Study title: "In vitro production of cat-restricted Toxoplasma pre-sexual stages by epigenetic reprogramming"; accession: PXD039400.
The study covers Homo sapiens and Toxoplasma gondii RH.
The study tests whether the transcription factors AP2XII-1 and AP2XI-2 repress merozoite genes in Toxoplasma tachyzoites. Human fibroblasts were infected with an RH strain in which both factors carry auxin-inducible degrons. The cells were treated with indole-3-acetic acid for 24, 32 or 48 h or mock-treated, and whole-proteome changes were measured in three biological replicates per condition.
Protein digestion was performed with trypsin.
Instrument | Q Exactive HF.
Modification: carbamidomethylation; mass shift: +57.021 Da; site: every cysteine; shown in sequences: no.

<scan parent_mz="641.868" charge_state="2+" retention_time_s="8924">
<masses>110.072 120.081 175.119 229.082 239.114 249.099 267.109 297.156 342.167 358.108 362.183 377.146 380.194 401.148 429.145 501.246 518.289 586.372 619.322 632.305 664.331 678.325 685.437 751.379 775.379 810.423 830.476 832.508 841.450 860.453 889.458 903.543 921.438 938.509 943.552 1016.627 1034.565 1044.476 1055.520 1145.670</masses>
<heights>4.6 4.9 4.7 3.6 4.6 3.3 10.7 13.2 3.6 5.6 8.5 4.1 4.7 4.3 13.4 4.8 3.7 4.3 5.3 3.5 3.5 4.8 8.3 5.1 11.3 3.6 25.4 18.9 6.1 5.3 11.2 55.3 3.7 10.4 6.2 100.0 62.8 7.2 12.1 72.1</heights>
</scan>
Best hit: HEIAFVLGQLR
Confidence: 0.99
Not ruled out: nothing close
Modified residues: none
Molecular formula: C59H95N17O15
Monoisotopic mass: 1281.7194 Da
Share of listed intensity explained: 56%
Backbone bonds with an ion: 7 of 10
Fragment assignments:
m/z 110.072: Imm-H
m/z 120.081: Imm-F
m/z 175.119: y1+
m/z 239.114: a2+
m/z 249.099: b2-H2O+
m/z 267.109: b2+
m/z 362.183: b3-H2O+
m/z 380.194: b3+
m/z 586.372: y5+
m/z 685.437: y6+
m/z 832.508: y7+
m/z 903.543: y8+
m/z 1016.627: y9+
m/z 1145.670: y10+